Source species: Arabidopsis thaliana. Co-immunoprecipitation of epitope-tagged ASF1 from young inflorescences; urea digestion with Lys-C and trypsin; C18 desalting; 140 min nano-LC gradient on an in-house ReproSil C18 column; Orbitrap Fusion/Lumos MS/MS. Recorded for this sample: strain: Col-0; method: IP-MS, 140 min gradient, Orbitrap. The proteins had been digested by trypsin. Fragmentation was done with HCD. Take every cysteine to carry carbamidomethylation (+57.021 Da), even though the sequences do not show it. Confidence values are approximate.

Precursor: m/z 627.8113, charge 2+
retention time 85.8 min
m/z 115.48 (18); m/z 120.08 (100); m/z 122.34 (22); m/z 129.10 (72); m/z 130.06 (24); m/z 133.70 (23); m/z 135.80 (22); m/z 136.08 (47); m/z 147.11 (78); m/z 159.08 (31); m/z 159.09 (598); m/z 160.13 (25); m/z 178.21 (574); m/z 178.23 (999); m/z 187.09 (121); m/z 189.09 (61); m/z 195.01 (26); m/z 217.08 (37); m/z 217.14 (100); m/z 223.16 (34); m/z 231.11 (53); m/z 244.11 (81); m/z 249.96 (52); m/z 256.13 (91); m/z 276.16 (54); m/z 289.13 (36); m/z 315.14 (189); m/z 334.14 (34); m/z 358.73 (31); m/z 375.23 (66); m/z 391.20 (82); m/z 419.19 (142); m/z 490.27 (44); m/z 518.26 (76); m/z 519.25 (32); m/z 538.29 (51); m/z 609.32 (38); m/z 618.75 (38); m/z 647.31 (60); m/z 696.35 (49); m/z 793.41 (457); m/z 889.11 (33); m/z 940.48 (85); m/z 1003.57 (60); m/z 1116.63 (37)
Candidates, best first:
1) AGWFPSAYVEK - 0.99
Molecular formula: C61H83N13O16
Error: -0.0 ppm
Bonds covered: 8 of 10
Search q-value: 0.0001
Identified fragments: 147.11 [y1], 276.16 [y2], 375.23 [y3], 538.29 [y4], 609.32 [y5], 696.35 [y6], 793.41 [y7], 940.48 [y8], 315.14 [b3], 129.10 [y1-H2O], 256.13 [internal-PSA], 419.19 [internal-PSAY], 518.26 [internal-PSAYV], 120.08 [imm(F)], 136.08 [imm(Y)], 159.09 [imm(W)]